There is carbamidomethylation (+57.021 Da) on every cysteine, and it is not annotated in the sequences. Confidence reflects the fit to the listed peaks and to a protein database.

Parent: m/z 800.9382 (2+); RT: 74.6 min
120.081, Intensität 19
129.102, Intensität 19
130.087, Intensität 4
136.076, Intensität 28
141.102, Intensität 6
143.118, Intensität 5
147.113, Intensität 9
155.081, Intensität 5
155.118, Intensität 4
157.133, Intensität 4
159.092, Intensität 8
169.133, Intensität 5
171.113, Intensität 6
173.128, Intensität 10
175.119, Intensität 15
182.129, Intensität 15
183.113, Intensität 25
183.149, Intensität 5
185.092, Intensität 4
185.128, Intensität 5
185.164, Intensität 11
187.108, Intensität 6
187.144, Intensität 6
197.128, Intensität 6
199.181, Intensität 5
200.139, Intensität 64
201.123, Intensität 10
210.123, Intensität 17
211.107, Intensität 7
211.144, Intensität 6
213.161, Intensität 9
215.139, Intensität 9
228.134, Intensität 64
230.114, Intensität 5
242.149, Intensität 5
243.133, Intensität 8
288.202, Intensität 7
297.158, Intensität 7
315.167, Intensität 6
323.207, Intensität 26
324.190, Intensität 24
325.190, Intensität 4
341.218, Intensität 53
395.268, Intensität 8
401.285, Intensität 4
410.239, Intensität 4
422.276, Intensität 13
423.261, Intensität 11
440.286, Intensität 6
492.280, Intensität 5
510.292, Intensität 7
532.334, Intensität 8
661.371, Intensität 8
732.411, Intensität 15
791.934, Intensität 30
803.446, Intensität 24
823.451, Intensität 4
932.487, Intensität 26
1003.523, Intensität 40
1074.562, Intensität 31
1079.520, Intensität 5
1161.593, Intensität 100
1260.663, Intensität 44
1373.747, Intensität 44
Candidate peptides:
1. QVLVSAAEAAEMILR: almost certain
PTMs: none | Error: -2.2 ppm | Cleavages seen: 12 of 14 | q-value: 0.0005 | Protein match: T-complex protein 1 subunit beta (PSYICH_LOCUS1455, A0A9P0G3Q7) | Organism: Psylliodes chrysocephalus | Observed mass: 1599.862 Da | Residues the ladder does not order: Q1-V2, E11-M12
Fragment annotation: y1 175.119; VL-CO internal 185.164; VS internal 187.108; a2 200.139; b2-H2O 210.123; b2-NH3 211.107; VL internal 213.161; b2 228.134; SAA internal 230.114; y2 288.202; b3-H2O 323.207; b3-NH3 324.190; b3 341.218; y3 401.285; b4-H2O 422.276; b4-NH3 423.261; b4 440.286; b5-NH3 510.292; y5 661.371; y6 732.411; precursor-H2O^2+ 791.934; y7 803.446; y8 932.487; y9 1003.523; y10 1074.562; y11 1161.593; y12 1260.663; y13 1373.747

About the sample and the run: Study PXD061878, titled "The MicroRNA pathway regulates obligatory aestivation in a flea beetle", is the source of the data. The material is from Psylliodes chrysocephalus. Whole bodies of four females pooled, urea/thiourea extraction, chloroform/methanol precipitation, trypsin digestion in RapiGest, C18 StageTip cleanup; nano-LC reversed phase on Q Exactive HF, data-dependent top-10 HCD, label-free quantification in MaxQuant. Protease: trypsin. Fragmentation used: HCD.